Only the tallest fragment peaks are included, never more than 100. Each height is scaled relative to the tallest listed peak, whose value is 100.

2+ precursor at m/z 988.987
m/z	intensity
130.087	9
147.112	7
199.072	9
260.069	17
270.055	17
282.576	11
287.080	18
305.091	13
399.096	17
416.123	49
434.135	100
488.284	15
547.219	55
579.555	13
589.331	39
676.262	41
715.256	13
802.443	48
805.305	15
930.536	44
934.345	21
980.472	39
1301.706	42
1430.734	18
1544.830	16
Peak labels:
b3	434.14
b4	547.22
b3-H2O	416.12
y7	802.44
y8	930.54
y11	1301.71
b5	676.26
precursor-NH3^2	980.47
y5	589.33
b7	934.35
b2-H2O	287.08
y4	488.28
b6	805.31
b2	305.09
y1-NH3	130.09
y1	147.11
Likeliest peptide: (cam)-C(cam)SELEEELKNVTNNLK
Confidence: moderate, 75%
Observed mass: 1975.959 Da

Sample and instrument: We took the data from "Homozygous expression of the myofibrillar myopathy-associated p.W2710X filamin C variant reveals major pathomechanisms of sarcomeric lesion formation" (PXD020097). Sample species: Mus musculus. Experimental condition: material: soleus muscle fiber sarcoplasm, laser-microdissected; extract: tryptic digest. Peptides were produced with trypsin as the protease. Measured on Q Exactive.